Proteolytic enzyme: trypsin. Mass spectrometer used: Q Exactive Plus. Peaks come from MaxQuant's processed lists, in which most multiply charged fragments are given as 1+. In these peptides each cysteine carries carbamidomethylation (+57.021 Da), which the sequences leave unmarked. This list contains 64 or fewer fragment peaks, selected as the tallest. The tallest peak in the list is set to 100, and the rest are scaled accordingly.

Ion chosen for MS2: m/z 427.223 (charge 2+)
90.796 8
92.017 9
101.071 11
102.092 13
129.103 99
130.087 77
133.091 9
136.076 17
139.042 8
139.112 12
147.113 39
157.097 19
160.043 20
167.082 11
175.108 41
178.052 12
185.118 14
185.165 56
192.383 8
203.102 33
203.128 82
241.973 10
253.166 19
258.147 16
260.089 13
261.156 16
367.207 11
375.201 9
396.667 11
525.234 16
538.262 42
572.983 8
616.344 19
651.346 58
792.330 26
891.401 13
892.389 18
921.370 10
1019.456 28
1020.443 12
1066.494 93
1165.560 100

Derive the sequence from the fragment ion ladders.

The precursor ion at m/z 427.223 carries charge 2+, so its neutral mass is 852.431 Da.

y-ion ladder, read starting at the C-terminus, from H2O plus a proton (19.018):
y1 147.113: +128.095 = K
y2 261.156: +114.043 = N
y3 375.201: +114.045 = N
y4 538.262: +163.061 = Y
y5 651.346: +113.084 = L/I
Spacing between the final y ion and MH+: 202.09 = a gap, perhaps A + M, or T + T

From these steps alone: <gap 202.09>LYNNK. L = Leu or Ile.

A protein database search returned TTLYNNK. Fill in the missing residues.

202.09 Da is TT, whose residues add up to 202.095.
Peptide mass: 852.434 Da (calculated).

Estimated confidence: 0.99
Identified fragments: 147.113 -> y1+ | 261.156 -> y2+ | 375.201 -> y3+ | 538.262 -> y4+ | 651.346 -> y5+ | 203.102 -> b2+ | 129.103 -> y1-H2O+ | 130.087 -> y1-NH3+ | 175.108 -> a2+ | 136.076 -> Y immonium